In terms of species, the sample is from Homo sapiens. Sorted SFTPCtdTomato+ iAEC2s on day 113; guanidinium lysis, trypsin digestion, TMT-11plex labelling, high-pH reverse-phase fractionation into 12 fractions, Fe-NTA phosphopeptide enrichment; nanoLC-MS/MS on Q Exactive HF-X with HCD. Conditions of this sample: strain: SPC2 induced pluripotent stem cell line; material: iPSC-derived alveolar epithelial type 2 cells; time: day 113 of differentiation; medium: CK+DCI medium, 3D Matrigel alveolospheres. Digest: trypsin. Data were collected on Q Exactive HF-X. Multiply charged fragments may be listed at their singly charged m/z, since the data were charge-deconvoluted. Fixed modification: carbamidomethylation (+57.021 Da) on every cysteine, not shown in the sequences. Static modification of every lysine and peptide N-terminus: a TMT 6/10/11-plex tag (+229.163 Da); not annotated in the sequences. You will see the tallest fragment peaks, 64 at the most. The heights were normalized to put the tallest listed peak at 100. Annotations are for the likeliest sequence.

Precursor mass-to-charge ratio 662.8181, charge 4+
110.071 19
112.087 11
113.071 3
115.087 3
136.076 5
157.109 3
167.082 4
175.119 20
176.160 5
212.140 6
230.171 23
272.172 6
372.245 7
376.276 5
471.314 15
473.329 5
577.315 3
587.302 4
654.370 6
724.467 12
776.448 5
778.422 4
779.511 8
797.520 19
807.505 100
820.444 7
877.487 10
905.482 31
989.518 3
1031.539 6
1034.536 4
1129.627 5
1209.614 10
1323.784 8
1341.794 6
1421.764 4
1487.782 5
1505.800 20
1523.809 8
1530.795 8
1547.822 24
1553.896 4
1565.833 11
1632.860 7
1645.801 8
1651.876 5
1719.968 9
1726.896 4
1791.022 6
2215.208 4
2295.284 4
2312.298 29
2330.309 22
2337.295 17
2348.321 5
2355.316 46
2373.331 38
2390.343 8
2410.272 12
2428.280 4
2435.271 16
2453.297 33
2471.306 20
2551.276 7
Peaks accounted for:
175.119 → y1 +R
272.172 → y2 +P
654.370 → y5 +PER
372.245 → b2 +AA
471.314 → b3 +V
724.467 → b5 +PR
905.482 → b6 +T[+79.9663]
157.109 → y1-18
820.444 → y7-98
1031.539 → y9-98
1645.801 → y14-98
807.505 → b6-98
1421.764 → b11-98
1632.860 → b13-98
877.487 → a6
112.087 → immonium R-17
230.171 → tag ion
Peptide: AAVPRT[+79.9663]PPPRS[+79.9663]PNPS[+79.9663]PERPR
Conf.: 0.90
Modifications: phosphorylation on T6, phosphorylation on S11 and phosphorylation on S15
Chemical formula: C102[13C]4H178N34[15N]O38P3
Calculated monoisotopic mass: 2647.2389 Da
Cleavages seen: 7 of 19
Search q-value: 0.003
From protein: Centrosomal protein of 89 kDa (CEP89, Q96ST8)
Species: Homo sapiens
Measured neutral mass: 2647.243 Da
Stretches of unproven order: A1-A2, P4-R5, P7-S15, P16-R18